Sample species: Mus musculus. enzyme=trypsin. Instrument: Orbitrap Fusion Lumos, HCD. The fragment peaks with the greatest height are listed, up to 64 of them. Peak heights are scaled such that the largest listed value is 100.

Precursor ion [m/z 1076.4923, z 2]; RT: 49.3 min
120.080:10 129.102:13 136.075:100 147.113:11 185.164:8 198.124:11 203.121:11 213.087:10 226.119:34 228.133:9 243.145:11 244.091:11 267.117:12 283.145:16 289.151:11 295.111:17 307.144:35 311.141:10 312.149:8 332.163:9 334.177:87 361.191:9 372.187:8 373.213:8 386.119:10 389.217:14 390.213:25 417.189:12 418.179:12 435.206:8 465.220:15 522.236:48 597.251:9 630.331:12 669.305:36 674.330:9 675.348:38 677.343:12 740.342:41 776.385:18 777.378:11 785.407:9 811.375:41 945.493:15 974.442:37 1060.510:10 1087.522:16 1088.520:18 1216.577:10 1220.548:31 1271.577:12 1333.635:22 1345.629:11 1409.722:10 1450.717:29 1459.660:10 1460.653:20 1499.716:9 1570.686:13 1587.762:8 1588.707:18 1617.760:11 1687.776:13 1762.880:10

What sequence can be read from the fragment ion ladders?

At charge 2+, a precursor m/z of 1076.4923 gives a neutral mass of 2150.970 Da.

y ions, from the C-terminus, starting at water plus a proton (19.018):
y1 147.113: +128.095 = K
y2 307.144: +160.031 = C(+57.02)
y3 435.206: +128.062 = Q
y4 522.236: +87.030 = S
y5 669.305: +147.069 = F
y6 740.342: +71.037 = A
y7 811.375: +71.033 = A
y8 974.442: +163.067 = Y
y9 1087.522: +113.080 = L/I
y10 1216.577: +129.055 = perhaps E
y11 1345.629: +129.052 = E
y12 1460.653: +115.024 = D
y13 1588.707: +128.054 = Q
y14 1687.776: +99.069 = V
The whole peptide (MH+) lies 464.20 above the last y ion, matching an open gap

b series, N-terminal residue first, counted from a proton (1.007):
b ion 334.177: +333.170 = an open gap
b ion 465.220: +131.043 = M

That gives (333.170 Da)MVQDE(129.055 Da)LYAAFSQC[Carbamidomethyl]K; these steps do not settle the rest. Read L as L or I.

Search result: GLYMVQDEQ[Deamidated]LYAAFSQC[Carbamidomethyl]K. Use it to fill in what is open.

- GLY: calculated 333.169, observed 333.170
- Q[Deamidated]: calculated 129.043, observed 129.055
The peptide's calculated mass is 2150.965 Da.

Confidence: strong
Fragment annotation: 120.080 immonium F; 129.102 y1-H2O; 136.075 immonium Y; 147.113 y1; 228.133 int VQ; 244.091 int QD; 267.117 int YM-CO; 295.111 int YM; 307.144 y2; 334.177 b3; 417.189 y3-H2O; 418.179 y3-NH3; 435.206 y3; 465.220 b4; 522.236 y4; 669.305 y5; 674.330 b6-H2O; 740.342 y6; 811.375 y7; 974.442 y8; 1087.522 y9; 1088.520 y9 isotope; 1216.577 y10; 1345.629 y11; 1460.653 y12; 1570.686 y13-H2O; 1588.707 y13; 1687.776 y14